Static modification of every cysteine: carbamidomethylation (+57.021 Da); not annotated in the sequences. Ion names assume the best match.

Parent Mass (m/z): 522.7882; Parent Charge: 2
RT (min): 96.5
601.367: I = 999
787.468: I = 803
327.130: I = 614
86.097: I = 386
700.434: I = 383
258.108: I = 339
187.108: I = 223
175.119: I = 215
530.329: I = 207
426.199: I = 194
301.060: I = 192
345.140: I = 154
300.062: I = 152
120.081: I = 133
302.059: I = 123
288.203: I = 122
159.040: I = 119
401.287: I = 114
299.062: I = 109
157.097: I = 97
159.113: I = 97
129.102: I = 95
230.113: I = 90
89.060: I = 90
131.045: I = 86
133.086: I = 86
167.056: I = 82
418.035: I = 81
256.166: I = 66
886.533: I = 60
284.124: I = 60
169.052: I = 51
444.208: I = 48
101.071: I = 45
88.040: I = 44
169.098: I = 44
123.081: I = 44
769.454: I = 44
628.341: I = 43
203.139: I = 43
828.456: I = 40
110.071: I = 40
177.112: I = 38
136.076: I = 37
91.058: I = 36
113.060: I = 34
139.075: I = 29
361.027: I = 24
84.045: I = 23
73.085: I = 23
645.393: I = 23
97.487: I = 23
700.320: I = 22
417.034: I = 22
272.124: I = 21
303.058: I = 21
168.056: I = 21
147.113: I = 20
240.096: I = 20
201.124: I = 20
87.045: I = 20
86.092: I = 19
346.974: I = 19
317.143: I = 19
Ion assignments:
175.119,y_1 +R
288.203,y_2 +L
401.287,y_3 +L
530.329,y_4 +E
601.367,y_5 +A
700.434,y_6 +V
787.468,y_7 +S
886.533,y_8 +V
159.040,b_1 +(carb)-D
258.108,b_2 +V
345.140,b_3 +S
444.208,b_4 +V
769.454,y_7-H2O
240.096,b_2-H2O
327.130,b_3-H2O
426.199,b_4-H2O
131.045,a_1
230.113,a_2
317.143,a_3
159.113,VS-CO internal
169.098,VS-H2O internal
187.108,VS internal
84.045,immonium E-H2O
86.097,immonium L/I
88.040,immonium D
Plausible peptides:
1) (carb)-DVSVAELLR (near certain)
Mods: carbamylation on the N-terminus; Elemental formula: C44H77N13O16; Monoisotopic mass: 1043.5611 Da; Bond coverage: 8 of 8; Protein: DNA-directed RNA polymerase III subunit RPC4 (POLR3D, P05423); Location: 248-256; Taxon: Homo sapiens; Neutral mass: 1043.562 Da; Order taken from the database: none

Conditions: The sample was obtained from Homo sapiens. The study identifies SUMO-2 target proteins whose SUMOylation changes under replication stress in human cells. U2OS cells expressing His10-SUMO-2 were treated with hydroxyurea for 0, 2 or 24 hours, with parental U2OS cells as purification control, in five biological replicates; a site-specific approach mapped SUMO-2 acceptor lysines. Sample conditions: strain: U2OS; treatment: untreated; time: 0 h; extract: His10-SUMO-2 conjugate purification (denaturing). Proteins were subjected to digestion with trypsin. These are HCD spectra.